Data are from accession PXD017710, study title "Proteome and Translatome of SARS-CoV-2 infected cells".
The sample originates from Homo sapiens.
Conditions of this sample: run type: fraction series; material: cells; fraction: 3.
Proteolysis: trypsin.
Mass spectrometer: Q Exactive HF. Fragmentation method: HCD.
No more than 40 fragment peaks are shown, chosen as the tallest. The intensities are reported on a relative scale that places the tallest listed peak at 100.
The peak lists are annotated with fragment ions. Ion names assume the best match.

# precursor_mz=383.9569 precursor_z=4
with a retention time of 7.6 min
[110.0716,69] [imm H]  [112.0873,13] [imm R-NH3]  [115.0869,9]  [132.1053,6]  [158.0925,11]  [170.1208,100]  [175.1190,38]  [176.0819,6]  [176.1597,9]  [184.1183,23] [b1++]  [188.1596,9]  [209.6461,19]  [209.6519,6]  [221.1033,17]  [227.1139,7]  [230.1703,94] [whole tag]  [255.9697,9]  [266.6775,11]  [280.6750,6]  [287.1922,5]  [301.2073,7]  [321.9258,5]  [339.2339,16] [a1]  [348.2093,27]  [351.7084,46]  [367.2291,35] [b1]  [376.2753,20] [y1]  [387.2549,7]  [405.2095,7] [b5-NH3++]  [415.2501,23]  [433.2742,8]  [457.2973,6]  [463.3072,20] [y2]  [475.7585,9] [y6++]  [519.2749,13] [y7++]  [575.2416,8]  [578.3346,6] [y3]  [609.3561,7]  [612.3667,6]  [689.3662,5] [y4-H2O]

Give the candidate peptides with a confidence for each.
[+229.1629]-HESSREDSK[+229.1629], probability 99%

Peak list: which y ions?
y1, y2, y3, y6 and y7.